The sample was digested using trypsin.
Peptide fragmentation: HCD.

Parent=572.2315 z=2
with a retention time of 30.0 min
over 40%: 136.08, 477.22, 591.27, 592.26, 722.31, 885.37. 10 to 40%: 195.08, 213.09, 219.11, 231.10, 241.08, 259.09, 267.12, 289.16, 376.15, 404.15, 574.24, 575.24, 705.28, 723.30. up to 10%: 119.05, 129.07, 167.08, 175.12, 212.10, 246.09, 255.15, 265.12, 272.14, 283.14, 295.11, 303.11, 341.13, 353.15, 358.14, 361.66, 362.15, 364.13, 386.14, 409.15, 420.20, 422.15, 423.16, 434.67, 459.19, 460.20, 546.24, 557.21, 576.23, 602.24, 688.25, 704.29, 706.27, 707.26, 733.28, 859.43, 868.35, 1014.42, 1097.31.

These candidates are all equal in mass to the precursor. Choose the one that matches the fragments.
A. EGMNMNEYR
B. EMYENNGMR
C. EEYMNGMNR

Answer: C
Tally of matched b and y ions: 2 for A, 4 for B and 11 for C.

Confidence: very strong
Matched peaks: Y immonium (136.08), y1 (175.12), a2 (231.10), b2-18 (241.08), int MN (246.09), b2 (259.09), int YM-28 (267.12), y2-17 (272.14), y2 (289.16), int YM (295.11), int MNG (303.11), y6-17^2+ (353.15), y6^2+ (361.66), b3-18 (404.15), y3 (420.20), b3 (422.15), y7-17^2+ (434.67), y4-17 (460.20), y4 (477.22), y5-17 (574.24), y5 (591.27), y6-17 (705.28), y6 (722.31), y7-17 (868.35), y7 (885.37), y8 (1014.42)